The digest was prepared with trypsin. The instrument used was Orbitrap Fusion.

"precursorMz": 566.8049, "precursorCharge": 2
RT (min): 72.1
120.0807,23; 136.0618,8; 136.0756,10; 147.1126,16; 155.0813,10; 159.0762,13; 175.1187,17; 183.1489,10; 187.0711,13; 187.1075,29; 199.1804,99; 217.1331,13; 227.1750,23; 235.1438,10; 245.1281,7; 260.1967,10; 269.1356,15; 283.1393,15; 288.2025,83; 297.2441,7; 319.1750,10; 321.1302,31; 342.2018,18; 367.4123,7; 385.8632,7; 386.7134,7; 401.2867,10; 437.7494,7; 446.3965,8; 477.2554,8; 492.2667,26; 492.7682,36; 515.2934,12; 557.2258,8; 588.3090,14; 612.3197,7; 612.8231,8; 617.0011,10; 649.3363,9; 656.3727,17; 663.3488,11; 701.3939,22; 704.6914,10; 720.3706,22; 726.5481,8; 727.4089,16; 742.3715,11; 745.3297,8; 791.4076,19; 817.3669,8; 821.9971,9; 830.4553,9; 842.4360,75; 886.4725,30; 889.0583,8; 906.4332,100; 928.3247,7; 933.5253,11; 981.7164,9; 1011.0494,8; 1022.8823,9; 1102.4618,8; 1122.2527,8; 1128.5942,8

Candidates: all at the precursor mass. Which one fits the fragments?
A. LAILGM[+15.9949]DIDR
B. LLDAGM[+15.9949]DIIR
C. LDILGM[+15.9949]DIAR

Option: B; peptide: LLDAGM[+15.9949]DIIR.

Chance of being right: 99%
Fragment assignments: 906.43 = y8, 199.18 = a2, 288.20 = y2, 842.44 = y8-CH4SO, 227.18 = b2, 720.37 = y6, 791.41 = y7, 342.20 = b3, 656.37 = y6-CH4SO, 175.12 = y1, 727.41 = y7-CH4SO, 663.35 = y5, 401.29 = y3